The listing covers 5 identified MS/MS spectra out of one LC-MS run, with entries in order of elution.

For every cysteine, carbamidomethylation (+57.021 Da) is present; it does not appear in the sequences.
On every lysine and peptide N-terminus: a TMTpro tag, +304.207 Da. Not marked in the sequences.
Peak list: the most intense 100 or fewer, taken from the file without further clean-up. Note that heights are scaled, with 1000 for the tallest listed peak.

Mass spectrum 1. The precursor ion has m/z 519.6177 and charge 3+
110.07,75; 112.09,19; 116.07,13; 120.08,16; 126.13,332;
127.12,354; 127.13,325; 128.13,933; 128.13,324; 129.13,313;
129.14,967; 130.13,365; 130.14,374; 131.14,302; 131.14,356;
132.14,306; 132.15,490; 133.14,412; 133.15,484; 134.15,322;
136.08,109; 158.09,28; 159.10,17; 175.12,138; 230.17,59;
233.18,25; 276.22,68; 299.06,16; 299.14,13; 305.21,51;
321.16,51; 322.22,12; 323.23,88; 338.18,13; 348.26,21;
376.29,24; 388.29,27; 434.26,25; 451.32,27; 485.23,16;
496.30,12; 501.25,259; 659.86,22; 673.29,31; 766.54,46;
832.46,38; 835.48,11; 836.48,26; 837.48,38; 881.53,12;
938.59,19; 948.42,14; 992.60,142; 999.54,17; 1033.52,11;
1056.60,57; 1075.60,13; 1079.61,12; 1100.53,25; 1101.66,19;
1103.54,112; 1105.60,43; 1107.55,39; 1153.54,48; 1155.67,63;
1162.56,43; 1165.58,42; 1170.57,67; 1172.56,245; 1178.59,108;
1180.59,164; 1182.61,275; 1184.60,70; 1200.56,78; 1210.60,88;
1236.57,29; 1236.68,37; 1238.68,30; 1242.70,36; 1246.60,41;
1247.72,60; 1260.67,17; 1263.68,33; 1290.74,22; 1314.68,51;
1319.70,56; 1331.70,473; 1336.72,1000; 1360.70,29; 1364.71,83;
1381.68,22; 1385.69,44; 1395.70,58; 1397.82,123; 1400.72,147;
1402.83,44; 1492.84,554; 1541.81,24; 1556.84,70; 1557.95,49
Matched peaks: 175.12: y(1), 338.18: y(2), 501.25: y(3), 673.29: y(5), 1105.60: y(6), 1056.60: b(4), 158.09: y(1)-NH3, 321.16: y(2)-NH3, 992.60: b(4)-CH4SO, 1155.67: b(5)-CH4SO, 1364.71: b(6)-H2O, 1556.84: precursor, 112.09: imm. R-NH3, 136.08: imm. Y, 305.21: tag ion, 126.13: reporter ion, 127.12: reporter ion, 127.13: reporter ion, 128.13: reporter ion, 128.13: reporter ion, 129.13: reporter ion, 129.14: reporter ion, 130.13: reporter ion, 130.14: reporter ion, 131.14: reporter ion, 131.14: reporter ion, 132.14: reporter ion, 132.15: reporter ion, 133.14: reporter ion, 133.15: reporter ion, 134.15: reporter ion
What it could be: {"M[+15.9949]KGDYYR": "90%"}
Calculated mass: 1555.8314 Da; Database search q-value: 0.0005

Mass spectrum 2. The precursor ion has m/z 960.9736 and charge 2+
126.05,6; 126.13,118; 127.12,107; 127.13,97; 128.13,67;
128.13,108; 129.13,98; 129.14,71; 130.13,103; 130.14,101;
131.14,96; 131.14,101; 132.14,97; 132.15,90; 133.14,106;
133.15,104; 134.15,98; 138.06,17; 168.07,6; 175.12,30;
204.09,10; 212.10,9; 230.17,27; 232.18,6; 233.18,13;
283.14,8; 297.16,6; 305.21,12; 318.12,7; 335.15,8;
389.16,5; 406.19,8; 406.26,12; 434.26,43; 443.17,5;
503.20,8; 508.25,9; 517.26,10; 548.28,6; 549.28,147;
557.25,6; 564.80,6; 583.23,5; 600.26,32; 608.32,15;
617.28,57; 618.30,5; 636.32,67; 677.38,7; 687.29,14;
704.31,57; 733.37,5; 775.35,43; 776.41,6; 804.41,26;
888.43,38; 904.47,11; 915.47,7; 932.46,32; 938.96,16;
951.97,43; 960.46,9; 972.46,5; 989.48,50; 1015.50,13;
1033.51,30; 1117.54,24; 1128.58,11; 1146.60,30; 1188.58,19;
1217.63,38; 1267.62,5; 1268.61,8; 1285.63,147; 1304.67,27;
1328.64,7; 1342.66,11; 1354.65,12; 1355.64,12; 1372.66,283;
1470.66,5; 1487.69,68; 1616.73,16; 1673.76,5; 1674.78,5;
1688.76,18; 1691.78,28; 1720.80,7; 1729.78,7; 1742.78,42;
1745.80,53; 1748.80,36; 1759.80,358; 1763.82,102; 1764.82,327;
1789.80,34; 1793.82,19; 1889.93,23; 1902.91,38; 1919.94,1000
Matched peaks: 175.12: y(1), 335.15: y(2), 406.19: y(3), 617.28: y(5), 704.31: y(6), 775.35: y(7), 888.43: y(8), 989.48: y(9), 1117.54: y(10), 1188.58: y(11), 1285.63: y(12), 1372.66: y(13), 1487.69: y(14), 434.26: b(1), 549.28: b(2), 636.32: b(3), 733.37: b(4), 804.41: b(5), 932.46: b(6), 1033.51: b(7), 1146.60: b(8), 1217.63: b(9), 1304.67: b(10), 318.12: y(2)-NH3, 389.16: y(3)-NH3, 503.20: y(4)-NH3, 600.26: y(5)-NH3, 687.29: y(6)-NH3, 972.46: y(9)-NH3, 1267.62: y(12)-H2O, 1268.61: y(12)-NH3, 1354.65: y(13)-H2O, 1355.64: y(13)-NH3, 1470.66: y(14)-NH3, 618.30: b(3)-H2O, 1015.50: b(7)-H2O, 1128.58: b(8)-H2O, 406.26: a(1), 608.32: a(3), 776.41: a(5), 904.47: a(6), 951.97: precursor-H2O^2, 283.14: internal PNA, 297.16: internal PAQ, 443.17: internal PNAC, 305.21: tag ion, 126.13: reporter ion, 127.12: reporter ion, 127.13: reporter ion, 128.13: reporter ion, 128.13: reporter ion, 129.13: reporter ion, 129.14: reporter ion, 130.13: reporter ion, 130.14: reporter ion, 131.14: reporter ion, 131.14: reporter ion, 132.14: reporter ion, 132.15: reporter ion, 133.14: reporter ion, 133.15: reporter ion, 134.15: reporter ion
What it could be: {"EDSPAQTLASPNACR": "99%"}
Calculated mass: 1919.9332 Da; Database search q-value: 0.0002; Taxon: Rattus norvegicus

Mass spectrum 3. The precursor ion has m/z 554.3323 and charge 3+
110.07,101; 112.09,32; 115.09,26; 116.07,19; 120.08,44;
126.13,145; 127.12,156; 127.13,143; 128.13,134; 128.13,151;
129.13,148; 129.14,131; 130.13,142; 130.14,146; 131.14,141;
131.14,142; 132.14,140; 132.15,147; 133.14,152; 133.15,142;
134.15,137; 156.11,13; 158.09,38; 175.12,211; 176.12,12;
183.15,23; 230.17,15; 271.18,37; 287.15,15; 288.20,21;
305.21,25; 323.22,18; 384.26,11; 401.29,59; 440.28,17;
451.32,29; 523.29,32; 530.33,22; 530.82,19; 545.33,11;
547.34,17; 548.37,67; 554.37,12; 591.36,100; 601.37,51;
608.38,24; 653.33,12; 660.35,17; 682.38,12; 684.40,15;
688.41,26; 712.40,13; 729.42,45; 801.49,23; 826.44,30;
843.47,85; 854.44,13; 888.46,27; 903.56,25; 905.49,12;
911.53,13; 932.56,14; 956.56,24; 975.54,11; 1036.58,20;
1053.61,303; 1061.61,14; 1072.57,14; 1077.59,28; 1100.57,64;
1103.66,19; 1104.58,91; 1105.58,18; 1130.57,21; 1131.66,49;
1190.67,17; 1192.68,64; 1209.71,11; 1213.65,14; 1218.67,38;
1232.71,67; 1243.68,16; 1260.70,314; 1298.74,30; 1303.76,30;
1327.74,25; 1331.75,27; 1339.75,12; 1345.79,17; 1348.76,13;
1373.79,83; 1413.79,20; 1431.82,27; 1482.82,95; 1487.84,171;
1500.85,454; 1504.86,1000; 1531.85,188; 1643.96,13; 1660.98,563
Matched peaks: 175.12: y(1), 288.20: y(2), 401.29: y(3), 530.33: y(4), 601.37: y(5), 729.42: y(6), 843.47: y(7), 956.56: y(8), 1053.61: y(9), 1209.71: y(10), 608.38: b(2), 932.56: b(5), 530.82: b(6)^2, 1131.66: b(7), 1260.70: b(8), 1373.79: b(9), 158.09: y(1)-NH3, 271.18: y(2)-NH3, 384.26: y(3)-NH3, 712.40: y(6)-NH3, 826.44: y(7)-NH3, 1036.58: y(9)-NH3, 1192.68: y(10)-NH3, 591.36: b(2)-NH3, 688.41: b(3)-NH3, 801.49: b(4)-NH3, 1243.68: b(8)-NH3, 1103.66: a(7), 1232.71: a(8), 1345.79: a(9), 1660.98: precursor, 653.33: internal PLNQAE, 112.09: imm. R-NH3, 120.08: imm. F, 305.21: tag ion, 126.13: reporter ion, 127.12: reporter ion, 127.13: reporter ion, 128.13: reporter ion, 128.13: reporter ion, 129.13: reporter ion, 129.14: reporter ion, 130.13: reporter ion, 130.14: reporter ion, 131.14: reporter ion, 131.14: reporter ion, 132.14: reporter ion, 132.15: reporter ion, 133.14: reporter ion, 133.15: reporter ion, 134.15: reporter ion, 176.12: y(1)+i
What it could be: {"FRPLNQAEILR": "99%"}
Calculated mass: 1659.9745 Da; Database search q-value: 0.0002; Taxon: Rattus norvegicus

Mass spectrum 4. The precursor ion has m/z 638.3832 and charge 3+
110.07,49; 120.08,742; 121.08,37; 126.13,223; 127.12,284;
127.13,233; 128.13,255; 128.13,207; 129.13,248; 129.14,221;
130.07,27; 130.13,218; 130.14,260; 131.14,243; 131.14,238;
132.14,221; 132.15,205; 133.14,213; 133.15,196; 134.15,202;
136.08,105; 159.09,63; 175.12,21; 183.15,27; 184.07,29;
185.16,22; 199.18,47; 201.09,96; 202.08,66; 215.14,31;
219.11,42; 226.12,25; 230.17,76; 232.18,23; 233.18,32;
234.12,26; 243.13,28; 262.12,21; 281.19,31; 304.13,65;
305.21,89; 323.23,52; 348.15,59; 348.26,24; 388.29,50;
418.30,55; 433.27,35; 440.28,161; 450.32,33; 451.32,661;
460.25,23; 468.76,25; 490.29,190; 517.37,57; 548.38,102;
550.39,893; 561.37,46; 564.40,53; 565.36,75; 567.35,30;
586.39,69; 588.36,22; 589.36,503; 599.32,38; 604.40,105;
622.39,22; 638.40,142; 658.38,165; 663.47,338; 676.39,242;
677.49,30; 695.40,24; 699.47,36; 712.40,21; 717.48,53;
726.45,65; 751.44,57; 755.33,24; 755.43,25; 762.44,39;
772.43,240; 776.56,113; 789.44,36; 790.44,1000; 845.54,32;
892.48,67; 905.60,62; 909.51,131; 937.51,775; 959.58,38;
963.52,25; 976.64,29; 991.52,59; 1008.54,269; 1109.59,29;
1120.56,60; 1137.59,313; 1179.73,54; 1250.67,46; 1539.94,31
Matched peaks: 451.32: y(1), 550.39: y(2), 663.47: y(3), 776.56: y(4), 905.60: y(5), 976.64: y(6), 433.27: b(2), 490.29: b(3), 589.36: b(4), 676.39: b(5), 790.44: b(6), 937.51: b(7), 1008.54: b(8), 1137.59: b(9), 1250.67: b(10), 658.38: b(5)-H2O, 772.43: b(6)-H2O, 991.52: b(8)-NH3, 1120.56: b(9)-NH3, 561.37: a(4), 762.44: a(6), 909.51: a(7), 1109.59: a(9), 184.07: internal SN-H2O, 201.09: internal AE, 202.08: internal SN, 215.14: internal EL-CO, 219.11: internal FA, 234.12: internal NF-CO, 243.13: internal EL, 262.12: internal NF, 348.15: internal FAE, 120.08: imm. F, 305.21: tag ion, 126.13: reporter ion, 127.12: reporter ion, 127.13: reporter ion, 128.13: reporter ion, 128.13: reporter ion, 129.13: reporter ion, 129.14: reporter ion, 130.13: reporter ion, 130.14: reporter ion, 131.14: reporter ion, 131.14: reporter ion, 132.14: reporter ion, 132.15: reporter ion, 133.14: reporter ion, 133.15: reporter ion, 134.15: reporter ion, 121.08: imm. F+i
What it could be: {"GAGVSNFAELIVK": "99%"}
Calculated mass: 1912.1279 Da; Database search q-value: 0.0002; Taxon: Rattus norvegicus

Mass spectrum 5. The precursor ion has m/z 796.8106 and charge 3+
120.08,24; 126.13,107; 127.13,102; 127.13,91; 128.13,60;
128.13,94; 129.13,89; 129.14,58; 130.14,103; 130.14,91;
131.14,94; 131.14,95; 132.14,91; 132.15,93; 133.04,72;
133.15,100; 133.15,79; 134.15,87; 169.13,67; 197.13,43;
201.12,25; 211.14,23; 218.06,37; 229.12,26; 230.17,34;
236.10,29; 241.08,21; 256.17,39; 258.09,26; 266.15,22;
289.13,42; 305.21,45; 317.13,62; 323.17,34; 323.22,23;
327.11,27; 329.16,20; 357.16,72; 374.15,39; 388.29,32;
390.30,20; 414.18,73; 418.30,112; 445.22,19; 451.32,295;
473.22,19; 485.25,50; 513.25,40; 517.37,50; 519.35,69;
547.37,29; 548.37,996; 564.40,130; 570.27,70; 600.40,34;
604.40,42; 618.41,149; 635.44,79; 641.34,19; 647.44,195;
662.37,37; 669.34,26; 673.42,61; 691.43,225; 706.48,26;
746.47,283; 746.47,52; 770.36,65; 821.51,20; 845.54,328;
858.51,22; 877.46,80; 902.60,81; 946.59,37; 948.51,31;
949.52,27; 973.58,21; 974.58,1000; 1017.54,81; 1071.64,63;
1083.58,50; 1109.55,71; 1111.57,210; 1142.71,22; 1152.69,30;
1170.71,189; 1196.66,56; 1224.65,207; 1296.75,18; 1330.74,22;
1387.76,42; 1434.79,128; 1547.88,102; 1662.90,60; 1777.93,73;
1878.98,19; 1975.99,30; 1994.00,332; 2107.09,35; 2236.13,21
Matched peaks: 451.32: y(1), 548.37: y(2), 647.44: y(3), 902.60: y(6), 418.30: b(1), 519.35: b(2), 618.41: b(3), 746.47: b(4), 845.54: b(5), 974.58: b(6), 1071.64: b(7), 1170.71: b(8), 1330.74: b(9), 1387.76: b(10), 600.40: b(3)-H2O, 1152.69: b(8)-H2O, 390.30: a(1), 946.59: a(6), 1142.71: a(8), 169.13: internal PV-CO, 197.13: internal PV, 201.12: internal TV, 218.06: internal CG, 229.12: internal VE, 256.17: internal VGV, 317.13: internal VCG, 357.16: internal PVC, 374.15: internal CGVG, 414.18: internal PVCG, 513.25: internal PVCGV, 570.27: internal PVCGVG, 133.04: imm. C(cam), 305.21: tag ion, 126.13: reporter ion, 127.13: reporter ion, 127.13: reporter ion, 128.13: reporter ion, 128.13: reporter ion, 129.13: reporter ion, 129.14: reporter ion, 130.14: reporter ion, 130.14: reporter ion, 131.14: reporter ion, 131.14: reporter ion, 132.14: reporter ion, 132.15: reporter ion, 133.15: reporter ion, 133.15: reporter ion, 134.15: reporter ion
What it could be: {"ITVQVEPVCGVGVVVPK": "99%"}
Calculated mass: 2387.4107 Da; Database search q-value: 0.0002; Taxon: Rattus norvegicus

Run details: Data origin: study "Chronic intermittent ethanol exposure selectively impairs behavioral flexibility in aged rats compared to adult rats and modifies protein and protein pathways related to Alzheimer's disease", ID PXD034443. In terms of species, the sample is from Rattus norvegicus. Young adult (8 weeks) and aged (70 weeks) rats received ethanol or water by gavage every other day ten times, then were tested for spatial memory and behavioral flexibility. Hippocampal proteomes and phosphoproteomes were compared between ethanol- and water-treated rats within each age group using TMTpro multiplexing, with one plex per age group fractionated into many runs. Sample conditions: material: hippocampus; time: young adult (8 weeks old at start); tmt mix: ethanol gavage and water gavage rats; fraction: 12. Cleavage enzyme: trypsin. Spectrometer: Q Exactive HF.